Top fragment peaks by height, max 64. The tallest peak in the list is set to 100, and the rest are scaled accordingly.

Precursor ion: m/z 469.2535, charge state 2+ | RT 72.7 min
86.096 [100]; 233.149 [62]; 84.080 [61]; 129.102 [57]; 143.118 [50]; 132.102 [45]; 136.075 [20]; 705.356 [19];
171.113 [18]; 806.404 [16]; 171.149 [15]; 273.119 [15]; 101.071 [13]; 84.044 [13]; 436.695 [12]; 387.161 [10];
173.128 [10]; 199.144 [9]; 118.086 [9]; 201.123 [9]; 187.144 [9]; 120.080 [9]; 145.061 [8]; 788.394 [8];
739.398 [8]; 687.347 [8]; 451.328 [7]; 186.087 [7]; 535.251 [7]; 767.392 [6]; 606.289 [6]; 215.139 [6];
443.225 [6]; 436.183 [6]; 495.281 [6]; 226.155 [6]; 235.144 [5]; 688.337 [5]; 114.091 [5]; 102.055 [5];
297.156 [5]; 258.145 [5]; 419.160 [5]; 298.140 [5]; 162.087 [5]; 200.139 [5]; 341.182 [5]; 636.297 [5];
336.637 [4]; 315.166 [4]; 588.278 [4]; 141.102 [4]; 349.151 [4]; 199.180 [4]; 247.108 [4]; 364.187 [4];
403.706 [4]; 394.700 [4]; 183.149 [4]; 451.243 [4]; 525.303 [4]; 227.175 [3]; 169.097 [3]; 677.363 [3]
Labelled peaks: 132.10 is y1+ +L | 233.15 is y2+ +T | 495.28 is y4+ +YV | 767.39 is y7+ +SGQ | 171.11 is b2+ +GL | 258.15 is b3+ +S | 315.17 is b4+ +G | 443.23 is b5+ +Q | 606.29 is b6+ +Y | 705.36 is b7+ +V | 806.40 is b8+ +T | 114.09 is y1-H2O+ | 215.14 is y2-H2O+ | 297.16 is b4-H2O+ | 588.28 is b6-H2O+ | 687.35 is b7-H2O+ | 788.39 is b8-H2O+ | 143.12 is a2+ | 677.36 is a7+ | 145.06 is internal-SG | 173.13 is internal-LS-CO | 186.09 is internal-GQ | 201.12 is internal-LS | 273.12 is internal-SGQ | 349.15 is internal-GQY | 364.19 is internal-YVT | 436.18 is internal-SGQY | 84.04 is imm. Q-NH3 | 86.10 is imm. L/I | 101.07 is imm. Q | 136.08 is imm. Y
Assignment: GLSGQYVTL
ID confidence: 0.99
Error: +0.9 ppm | Bonds covered: 7 of 8 | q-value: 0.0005 | Order not shown by the fragments: G1-L2

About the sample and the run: The material is from Homo sapiens. Conditions of this sample: run type: fraction series; strain: SK-N-MC expressing HLA-A*02:01; material: cells; health: Ewing sarcoma; treatment: interferon gamma; dose: 100 IU/mL; time: 24 h; extract: HLA class I peptides (bb7.2 immunoprecipitation); fraction: 10. Measurement was carried out with no protease digestion. The instrument in this experiment was Orbitrap Fusion; ions were fragmented by HCD.